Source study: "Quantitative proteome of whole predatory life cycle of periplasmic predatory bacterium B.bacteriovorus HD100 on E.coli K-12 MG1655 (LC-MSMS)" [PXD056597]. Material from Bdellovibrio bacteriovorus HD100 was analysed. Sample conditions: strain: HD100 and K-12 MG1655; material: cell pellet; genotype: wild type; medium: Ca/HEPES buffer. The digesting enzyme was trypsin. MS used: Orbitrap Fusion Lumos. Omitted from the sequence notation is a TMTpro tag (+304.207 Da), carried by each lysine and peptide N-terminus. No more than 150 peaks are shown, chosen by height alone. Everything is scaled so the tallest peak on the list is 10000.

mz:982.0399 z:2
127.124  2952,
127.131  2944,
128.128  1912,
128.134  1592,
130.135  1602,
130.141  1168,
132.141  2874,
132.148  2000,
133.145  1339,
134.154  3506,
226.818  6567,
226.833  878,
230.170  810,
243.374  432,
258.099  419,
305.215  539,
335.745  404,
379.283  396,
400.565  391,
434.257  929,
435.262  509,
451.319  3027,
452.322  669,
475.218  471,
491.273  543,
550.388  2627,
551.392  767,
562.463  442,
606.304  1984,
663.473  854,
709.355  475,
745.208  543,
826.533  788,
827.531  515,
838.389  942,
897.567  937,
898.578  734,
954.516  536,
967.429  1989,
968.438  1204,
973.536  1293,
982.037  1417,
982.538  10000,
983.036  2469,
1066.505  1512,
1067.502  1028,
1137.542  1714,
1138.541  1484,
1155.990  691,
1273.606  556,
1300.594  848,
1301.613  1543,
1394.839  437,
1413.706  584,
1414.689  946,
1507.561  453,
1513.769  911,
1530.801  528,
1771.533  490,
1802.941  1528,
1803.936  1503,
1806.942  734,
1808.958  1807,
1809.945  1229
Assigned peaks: reporter ion at 134.154 | y1 at 451.319 | reporter ion at 127.124 | reporter ion at 127.131 | reporter ion at 132.141 | y2 at 550.388 | reporter ion at 132.148 | b6 at 967.429 | b3 at 606.304 | reporter ion at 128.128 | b8 at 1137.542 | reporter ion at 130.135 | reporter ion at 128.134 | b7 at 1066.505 | b8 iso1 at 1138.541 | precursor^2+ at 982.037 | reporter ion at 133.145 | precursor-NH3^2+ at 973.536 | b6 iso1 at 968.438 | reporter ion at 130.141 | b7 iso1 at 1067.502 | b5 at 838.389 | y5 at 897.567 | b1 at 434.257 | y3 at 663.473 | b9 at 1300.594 | y4 at 826.533 | y2 iso1 at 551.392 | y5 iso1 at 898.578 | y1 iso1 at 452.322 | b10 at 1413.706 | b2 at 491.273 | whole tag at 305.215 | y4 iso1 at 827.531 | b1 iso1 at 435.262
Peptide call: EGDMTEVAYIVK (99%)
Mods: only the fixed ones
Molecular formula: C75[13C]14H145N15[15N]4O27S
Precursor mass error: +1.2 ppm
Intensity explained: 57%
Bonds covered: 10 of 11
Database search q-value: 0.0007
Source protein: Putative transcriptional regulator (Bd3465, Q6MHS5)
Taxon: Bdellovibrio bacteriovorus
Order taken from the database: M4-T5